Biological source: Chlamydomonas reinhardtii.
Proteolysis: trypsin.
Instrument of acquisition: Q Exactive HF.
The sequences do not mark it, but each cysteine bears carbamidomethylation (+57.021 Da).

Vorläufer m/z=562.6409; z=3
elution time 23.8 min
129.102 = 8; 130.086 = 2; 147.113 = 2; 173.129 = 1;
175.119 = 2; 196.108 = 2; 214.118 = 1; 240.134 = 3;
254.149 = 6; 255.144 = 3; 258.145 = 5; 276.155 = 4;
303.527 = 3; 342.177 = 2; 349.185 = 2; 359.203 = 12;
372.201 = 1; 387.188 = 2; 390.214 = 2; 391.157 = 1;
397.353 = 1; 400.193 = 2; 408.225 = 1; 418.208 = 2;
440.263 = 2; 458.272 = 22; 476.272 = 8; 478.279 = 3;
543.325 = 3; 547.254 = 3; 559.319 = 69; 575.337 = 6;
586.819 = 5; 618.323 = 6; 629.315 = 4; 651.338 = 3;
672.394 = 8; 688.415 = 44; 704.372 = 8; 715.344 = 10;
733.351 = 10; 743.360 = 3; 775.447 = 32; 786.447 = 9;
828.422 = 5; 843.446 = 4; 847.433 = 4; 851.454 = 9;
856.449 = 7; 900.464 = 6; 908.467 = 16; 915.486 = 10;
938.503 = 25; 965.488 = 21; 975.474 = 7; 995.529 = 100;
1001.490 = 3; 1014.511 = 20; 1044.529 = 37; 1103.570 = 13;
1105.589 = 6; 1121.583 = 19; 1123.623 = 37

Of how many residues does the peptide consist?
Length: 15 residues.

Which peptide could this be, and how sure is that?
1. GTLLEKEENITVSPR | firm

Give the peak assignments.
y1 +R: 175.119
y3 +SP: 359.203
y4 +V: 458.272
y5 +T: 559.319
y7 +NI: 786.447
y8 +E: 915.486
y9 +E: 1044.529
y10++ +K: 586.819
y11++ +E: 651.338
b8: 900.464
b9 +N: 1014.511
y2-NH3: 255.144
y3-NH3: 342.177
y4-H2O: 440.263
b3-H2O: 254.149
int EKE: 387.188

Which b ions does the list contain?
b8 and b9.

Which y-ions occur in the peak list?
y1, y3, y4, y5, y7, y8, y9, y10 and y11.

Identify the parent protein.
Photosystem I reaction center subunit III, chloroplastic (PSAF, P12356), residues 213 to 227.

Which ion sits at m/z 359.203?
m/z 359.203 is due to y3, that is, the last 3 residues (SPR), charge 1+.